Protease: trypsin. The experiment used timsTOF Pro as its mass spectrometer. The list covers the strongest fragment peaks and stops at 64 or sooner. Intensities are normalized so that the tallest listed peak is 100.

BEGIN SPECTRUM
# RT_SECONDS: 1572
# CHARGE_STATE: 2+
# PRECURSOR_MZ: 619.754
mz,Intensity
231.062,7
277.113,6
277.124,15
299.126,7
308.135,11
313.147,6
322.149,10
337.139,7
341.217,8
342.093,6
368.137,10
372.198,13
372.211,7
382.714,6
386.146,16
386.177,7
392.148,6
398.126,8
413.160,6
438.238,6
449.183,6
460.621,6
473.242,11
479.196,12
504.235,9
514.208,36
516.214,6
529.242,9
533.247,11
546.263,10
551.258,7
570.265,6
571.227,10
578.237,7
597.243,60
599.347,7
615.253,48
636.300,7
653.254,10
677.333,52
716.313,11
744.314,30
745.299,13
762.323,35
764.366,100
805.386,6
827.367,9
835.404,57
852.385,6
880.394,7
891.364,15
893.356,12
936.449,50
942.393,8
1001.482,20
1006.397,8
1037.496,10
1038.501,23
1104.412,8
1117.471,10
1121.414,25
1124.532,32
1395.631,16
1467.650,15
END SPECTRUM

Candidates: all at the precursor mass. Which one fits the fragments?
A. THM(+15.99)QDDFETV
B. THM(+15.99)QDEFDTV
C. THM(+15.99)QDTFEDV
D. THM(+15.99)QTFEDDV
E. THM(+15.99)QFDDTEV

D, peptide THM(+15.99)QTFEDDV.

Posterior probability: 99%
Labelled peaks: 386.15 b3 +THM(+15.99), 514.21 b4 +Q, 615.25 b5 +T, 308.14 b5^2+, 762.32 b6 +F, 891.36 b7 +E, 1006.40 b8 +D, 1121.41 b9 +D, 322.15 b3-CH4SO, 368.14 b3-H2O, 551.26 b5-CH4SO, 597.24 b5-H2O, 299.13 b5-H2O^2+, 744.31 b6-H2O, 745.30 b6-NH3, 827.37 b7-CH4SO, 942.39 b8-CH4SO, 413.16 internal HM(+15.99)Q